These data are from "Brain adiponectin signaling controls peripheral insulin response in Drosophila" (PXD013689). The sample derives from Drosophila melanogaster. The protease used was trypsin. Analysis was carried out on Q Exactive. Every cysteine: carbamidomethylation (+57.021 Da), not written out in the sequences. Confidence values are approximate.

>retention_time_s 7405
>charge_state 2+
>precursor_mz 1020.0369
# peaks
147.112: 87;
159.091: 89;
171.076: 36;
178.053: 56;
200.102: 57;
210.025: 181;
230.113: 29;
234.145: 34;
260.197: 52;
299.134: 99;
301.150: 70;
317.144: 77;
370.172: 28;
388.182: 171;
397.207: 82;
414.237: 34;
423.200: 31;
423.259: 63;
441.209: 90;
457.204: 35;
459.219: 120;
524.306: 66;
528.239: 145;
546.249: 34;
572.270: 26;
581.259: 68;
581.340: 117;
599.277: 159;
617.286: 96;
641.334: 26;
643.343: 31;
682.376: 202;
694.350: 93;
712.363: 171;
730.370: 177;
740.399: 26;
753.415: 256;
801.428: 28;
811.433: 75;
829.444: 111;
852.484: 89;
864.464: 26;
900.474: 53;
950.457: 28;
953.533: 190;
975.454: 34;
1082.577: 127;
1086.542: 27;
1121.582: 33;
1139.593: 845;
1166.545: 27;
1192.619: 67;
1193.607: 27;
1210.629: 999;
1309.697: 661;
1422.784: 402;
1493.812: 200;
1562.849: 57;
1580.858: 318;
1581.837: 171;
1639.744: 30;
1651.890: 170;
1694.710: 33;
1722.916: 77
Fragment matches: y1 at 147.112, b2-H2O at 171.076, int. QA at 200.102, int. TQ at 230.113, y2 at 260.197, b3-H2O at 299.134, int. TQA at 301.150, b3 at 317.144, b4-H2O at 370.172, b4 at 388.182, y3 at 423.259, b5-H2O at 441.209, b5 at 459.219, y4 at 524.306, b6-H2O at 528.239, b6 at 546.249, b7-H2O at 599.277, b7 at 617.286, y6 at 682.376, b8-H2O at 712.363, b8 at 730.370, y7 at 753.415, b9-H2O at 811.433, b9 at 829.444, y8 at 852.484, b10 at 900.474, y9 at 953.533, y10 at 1082.577, b12 at 1086.542, y11-H2O at 1121.582, y11 at 1139.593, y12-H2O at 1192.619, y12-NH3 at 1193.607, y12 at 1210.629, y13 at 1309.697, y14 at 1422.784, y15 at 1493.812, y16-H2O at 1562.849, y16 at 1580.858, y17 at 1651.890, y18 at 1722.916
Proposed sequence: STQAASALVAGETVATGTYLK
ID confidence: 0.99
Modifications: none; Formula: C88H147N23O32; Share of listed intensity explained: 84%; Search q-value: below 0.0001; Precursor neutral mass: 2038.059 Da